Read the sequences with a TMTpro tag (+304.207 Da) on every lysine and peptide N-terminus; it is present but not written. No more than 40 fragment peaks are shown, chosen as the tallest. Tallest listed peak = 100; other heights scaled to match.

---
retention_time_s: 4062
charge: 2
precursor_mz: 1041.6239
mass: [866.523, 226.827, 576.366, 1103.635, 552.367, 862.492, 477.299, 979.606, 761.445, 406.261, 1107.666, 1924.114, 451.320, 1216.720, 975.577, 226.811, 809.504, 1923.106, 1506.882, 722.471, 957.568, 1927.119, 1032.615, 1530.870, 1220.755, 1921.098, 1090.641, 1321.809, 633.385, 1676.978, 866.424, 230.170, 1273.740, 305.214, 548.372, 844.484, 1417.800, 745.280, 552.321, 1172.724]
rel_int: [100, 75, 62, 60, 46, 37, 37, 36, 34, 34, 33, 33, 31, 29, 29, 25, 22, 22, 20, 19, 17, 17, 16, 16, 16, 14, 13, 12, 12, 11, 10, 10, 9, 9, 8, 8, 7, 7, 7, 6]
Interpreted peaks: y6 at 866.523; b3 at 576.366; b8 at 1103.635; y2 at 552.367; b6 at 862.492; b2 at 477.299; y7 at 979.606; b5 at 761.445; b1 at 406.261; y8 at 1107.666; y1 at 451.320; b9 at 1216.720; b7 at 975.577; y5 at 809.504; y12 at 1506.882; y4 at 722.471; b7-H2O at 957.568; precursor-H2O++ at 1032.615; b13 at 1530.870; y9 at 1220.755; y8-NH3 at 1090.641; y10 at 1321.809; b4 at 633.385; y14 at 1676.978; b10 at 1273.740; intact tag at 305.214; a3 at 548.372; b6-H2O at 844.484; b12 at 1417.800
Top candidate: TAVGQTIQIGSGITK
ID confidence: 0.99
Elemental formula: C79[13C]14H162N20[15N]4O28 | Precursor error: -0.4 ppm | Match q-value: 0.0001 | Precursor neutral mass: 2081.233 Da | Stretches of unproven order: none

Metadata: The enzyme used for digestion was trypsin. Run on Orbitrap Fusion Lumos.